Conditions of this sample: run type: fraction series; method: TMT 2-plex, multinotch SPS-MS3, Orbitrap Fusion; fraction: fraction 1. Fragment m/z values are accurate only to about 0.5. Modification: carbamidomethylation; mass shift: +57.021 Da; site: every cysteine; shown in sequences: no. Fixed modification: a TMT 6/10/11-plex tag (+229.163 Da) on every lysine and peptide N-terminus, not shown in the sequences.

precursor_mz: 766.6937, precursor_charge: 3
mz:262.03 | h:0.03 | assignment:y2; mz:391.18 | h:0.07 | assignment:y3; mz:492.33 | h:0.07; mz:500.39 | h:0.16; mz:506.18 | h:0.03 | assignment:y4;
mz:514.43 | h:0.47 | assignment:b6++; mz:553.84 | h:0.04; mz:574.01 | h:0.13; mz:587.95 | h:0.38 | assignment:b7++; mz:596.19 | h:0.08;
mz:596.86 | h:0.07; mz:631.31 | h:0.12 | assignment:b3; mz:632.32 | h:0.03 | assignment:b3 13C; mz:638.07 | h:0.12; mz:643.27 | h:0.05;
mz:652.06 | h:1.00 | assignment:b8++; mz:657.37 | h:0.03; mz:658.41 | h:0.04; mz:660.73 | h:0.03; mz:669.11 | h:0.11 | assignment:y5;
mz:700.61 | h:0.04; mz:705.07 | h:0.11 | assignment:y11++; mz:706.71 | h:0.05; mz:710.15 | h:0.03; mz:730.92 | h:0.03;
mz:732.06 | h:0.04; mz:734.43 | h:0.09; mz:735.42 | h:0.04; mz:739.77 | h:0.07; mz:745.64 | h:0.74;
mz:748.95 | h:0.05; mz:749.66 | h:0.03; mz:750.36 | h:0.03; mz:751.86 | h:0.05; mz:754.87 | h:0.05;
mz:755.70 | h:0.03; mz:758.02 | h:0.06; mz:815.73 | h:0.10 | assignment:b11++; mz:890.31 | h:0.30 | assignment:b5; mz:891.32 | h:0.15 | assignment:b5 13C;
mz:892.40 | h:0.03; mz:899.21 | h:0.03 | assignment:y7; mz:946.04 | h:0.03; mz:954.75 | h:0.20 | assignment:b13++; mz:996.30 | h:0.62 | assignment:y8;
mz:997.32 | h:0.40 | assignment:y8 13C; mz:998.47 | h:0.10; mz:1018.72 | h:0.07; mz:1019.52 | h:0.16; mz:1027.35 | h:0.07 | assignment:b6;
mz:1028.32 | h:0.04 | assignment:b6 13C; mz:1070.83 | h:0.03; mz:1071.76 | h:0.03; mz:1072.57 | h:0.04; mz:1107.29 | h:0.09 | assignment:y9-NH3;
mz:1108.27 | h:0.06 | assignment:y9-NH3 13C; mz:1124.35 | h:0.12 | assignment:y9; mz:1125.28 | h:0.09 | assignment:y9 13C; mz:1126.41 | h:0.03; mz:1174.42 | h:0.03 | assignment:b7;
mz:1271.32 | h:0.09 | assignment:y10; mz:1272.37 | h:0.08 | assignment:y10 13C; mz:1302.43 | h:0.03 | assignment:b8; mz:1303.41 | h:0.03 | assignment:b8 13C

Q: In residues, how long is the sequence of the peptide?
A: Residues: 16.

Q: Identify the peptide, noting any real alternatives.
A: QCIMQHFQPMVYDESR
Match confidence: 0.99
Competing matches: none

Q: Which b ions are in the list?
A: b3, b5, b6, b7, b8, b11 and b13.

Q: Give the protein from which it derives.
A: Partitioning protein REP1 (REP1, P03871), residues 12 to 27.

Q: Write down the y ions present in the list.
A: y2, y3, y4, y5, y7, y8, y9, y10 and y11.